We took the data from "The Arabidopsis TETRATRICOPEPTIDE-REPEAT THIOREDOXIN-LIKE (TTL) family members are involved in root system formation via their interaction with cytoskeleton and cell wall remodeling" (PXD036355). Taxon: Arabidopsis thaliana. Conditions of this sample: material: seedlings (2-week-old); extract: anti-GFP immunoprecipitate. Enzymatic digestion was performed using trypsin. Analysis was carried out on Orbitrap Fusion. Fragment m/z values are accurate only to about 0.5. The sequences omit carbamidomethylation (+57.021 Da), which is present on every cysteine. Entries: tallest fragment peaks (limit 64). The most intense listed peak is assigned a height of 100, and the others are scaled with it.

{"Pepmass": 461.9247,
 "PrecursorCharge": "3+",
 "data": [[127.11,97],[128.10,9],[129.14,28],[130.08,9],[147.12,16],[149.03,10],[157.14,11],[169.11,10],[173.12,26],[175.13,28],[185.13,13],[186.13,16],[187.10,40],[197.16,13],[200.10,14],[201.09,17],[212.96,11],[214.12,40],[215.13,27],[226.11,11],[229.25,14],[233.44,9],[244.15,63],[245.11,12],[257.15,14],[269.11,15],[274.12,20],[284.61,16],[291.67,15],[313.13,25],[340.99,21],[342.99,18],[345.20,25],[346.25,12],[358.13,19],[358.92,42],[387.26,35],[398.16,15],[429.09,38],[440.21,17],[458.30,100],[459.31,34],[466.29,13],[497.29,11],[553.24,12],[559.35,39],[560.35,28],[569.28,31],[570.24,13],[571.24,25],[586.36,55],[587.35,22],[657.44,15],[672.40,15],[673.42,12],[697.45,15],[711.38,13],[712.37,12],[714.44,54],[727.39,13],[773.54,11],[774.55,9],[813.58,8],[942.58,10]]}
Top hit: GRVVSSQVIPDVQ
Confidence: 0.99
PTMs: none; Elemental formula: C59H102N18O20; Theoretical neutral mass: 1382.7518 Da; Bond coverage: 7 of 12; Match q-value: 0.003; Precursor neutral mass: 1382.752 Da; Stretches of unproven order: G1-R2, V4-S6, P10-V12
Fragment matches:
129.14  y1-H2O
147.12  y1
157.14  b3(2+)
186.13  a2
197.16  b2-NH3
214.12  b2
313.13  b3
440.21  y4-H2O
458.30  y4
459.31  y4 M+1
571.24  y5
586.36  b6
587.35  b6 M+1
714.44  b7
813.58  b8